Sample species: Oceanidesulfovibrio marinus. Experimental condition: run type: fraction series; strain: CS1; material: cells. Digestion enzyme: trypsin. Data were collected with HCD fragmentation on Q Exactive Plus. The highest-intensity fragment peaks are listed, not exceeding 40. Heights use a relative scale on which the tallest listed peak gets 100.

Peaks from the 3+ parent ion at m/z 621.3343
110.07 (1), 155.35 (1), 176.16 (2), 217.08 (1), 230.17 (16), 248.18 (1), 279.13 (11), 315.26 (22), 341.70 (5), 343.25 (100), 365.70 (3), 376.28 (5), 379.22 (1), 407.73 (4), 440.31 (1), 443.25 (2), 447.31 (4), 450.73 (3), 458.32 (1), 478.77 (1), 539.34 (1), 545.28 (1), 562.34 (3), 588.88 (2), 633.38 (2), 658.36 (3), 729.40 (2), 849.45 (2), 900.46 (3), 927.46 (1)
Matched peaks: cleaved tag 230.17, y1 376.28, y2 447.31, b3 545.28, y3 562.34, y4 633.38, b4 658.36, b5 729.40, y6 849.45, b7 900.46
Peptide: (tmt)-EDAIANGLSEADAK(tmt)
Probability correct: 90%
PTMs: a TMT 6/10/11-plex tag on the N-terminus and a TMT 6/10/11-plex tag on K14 | Chemical formula: C73[13C]8H134N18[15N]2O29 | Share of listed intensity explained: 20% | Backbone bonds with an ion: 9 of 13 | Stretches of unproven order: E1-A3, N6-G7, S9-E10